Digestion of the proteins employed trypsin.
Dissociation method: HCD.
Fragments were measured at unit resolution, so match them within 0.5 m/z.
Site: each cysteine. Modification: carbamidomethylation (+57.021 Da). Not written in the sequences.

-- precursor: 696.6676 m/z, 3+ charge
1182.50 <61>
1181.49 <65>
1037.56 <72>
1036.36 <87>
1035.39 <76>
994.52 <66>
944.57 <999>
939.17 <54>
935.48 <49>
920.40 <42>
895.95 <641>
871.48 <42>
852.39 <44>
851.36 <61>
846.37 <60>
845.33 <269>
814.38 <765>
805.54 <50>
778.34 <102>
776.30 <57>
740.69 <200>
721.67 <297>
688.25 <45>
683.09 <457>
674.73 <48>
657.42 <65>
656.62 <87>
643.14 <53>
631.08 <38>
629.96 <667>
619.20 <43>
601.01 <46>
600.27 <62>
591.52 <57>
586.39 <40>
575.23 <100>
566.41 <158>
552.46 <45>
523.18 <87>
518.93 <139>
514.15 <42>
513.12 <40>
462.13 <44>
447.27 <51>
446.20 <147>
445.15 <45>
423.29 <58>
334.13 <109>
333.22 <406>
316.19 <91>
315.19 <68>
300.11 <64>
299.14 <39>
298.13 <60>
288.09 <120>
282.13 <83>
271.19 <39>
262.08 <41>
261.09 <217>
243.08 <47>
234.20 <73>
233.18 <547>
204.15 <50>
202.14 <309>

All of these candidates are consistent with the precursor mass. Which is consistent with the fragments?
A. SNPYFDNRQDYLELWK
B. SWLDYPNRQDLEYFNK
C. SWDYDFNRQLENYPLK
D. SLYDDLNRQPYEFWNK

Answer: A
Counting the matched b and y ions gives 14 for A, 3 for B, 3 for C and 6 for D.

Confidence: 0.99
Fragment ions:
- 202.14: b2
- 271.19: a3
- 282.13: b3-NH3
- 288.09: y4^2
- 315.19: y2-H2O
- 316.19: y2-NH3
- 333.22: y2
- 445.15: b4-NH3
- 446.20: y3
- 447.27: y3+i
- 462.13: b4
- 575.23: y4
- 619.20: b10^2
- 629.96: y14^3
- 683.09: y10^2
- 688.25: y5
- 740.69: y11^2
- 814.38: y12^2
- 851.36: y6
- 994.52: b8